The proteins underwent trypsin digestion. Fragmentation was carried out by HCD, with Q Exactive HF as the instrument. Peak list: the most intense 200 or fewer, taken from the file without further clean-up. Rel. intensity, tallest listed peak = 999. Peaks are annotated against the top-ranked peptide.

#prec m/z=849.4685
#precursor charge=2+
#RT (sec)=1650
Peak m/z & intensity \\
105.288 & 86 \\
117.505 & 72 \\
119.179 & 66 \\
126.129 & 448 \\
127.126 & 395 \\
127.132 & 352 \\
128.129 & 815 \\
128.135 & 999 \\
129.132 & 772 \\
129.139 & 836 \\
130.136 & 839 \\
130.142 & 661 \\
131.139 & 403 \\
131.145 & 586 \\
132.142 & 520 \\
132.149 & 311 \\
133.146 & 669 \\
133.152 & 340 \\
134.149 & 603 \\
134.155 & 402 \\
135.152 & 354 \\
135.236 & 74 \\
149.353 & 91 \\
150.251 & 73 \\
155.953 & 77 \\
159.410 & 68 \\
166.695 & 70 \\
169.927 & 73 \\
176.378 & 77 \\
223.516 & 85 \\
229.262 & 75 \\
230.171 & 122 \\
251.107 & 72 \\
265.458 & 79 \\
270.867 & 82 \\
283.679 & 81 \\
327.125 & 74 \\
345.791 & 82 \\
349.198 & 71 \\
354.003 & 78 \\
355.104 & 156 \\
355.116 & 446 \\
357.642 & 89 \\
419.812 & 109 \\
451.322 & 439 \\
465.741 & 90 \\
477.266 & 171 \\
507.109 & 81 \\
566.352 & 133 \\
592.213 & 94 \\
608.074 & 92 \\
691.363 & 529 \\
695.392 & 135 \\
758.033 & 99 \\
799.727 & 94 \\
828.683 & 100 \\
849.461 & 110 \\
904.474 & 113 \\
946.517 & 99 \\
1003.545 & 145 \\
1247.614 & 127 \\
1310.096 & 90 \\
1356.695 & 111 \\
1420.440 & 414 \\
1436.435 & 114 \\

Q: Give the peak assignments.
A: 126.129: reporter ion, 127.126: reporter ion, 127.132: reporter ion, 128.129: reporter ion, 128.135: reporter ion, 129.132: reporter ion, 129.139: reporter ion, 130.136: reporter ion, 130.142: reporter ion, 131.139: reporter ion, 131.145: reporter ion, 132.142: reporter ion, 132.149: reporter ion, 133.146: reporter ion, 133.152: reporter ion, 134.149: reporter ion, 134.155: reporter ion, 135.152: reporter ion, 451.322: y1, 477.266: b2, 566.352: y2, 691.363: b4, 695.392: y3, 904.474: b6, 1003.545: b7, 1247.614: b9

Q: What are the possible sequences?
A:
* (tmtpro)-GDVDVNVEDK(tmtpro): 99%

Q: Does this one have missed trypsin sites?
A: None present.

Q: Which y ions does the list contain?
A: y1, y2 and y3.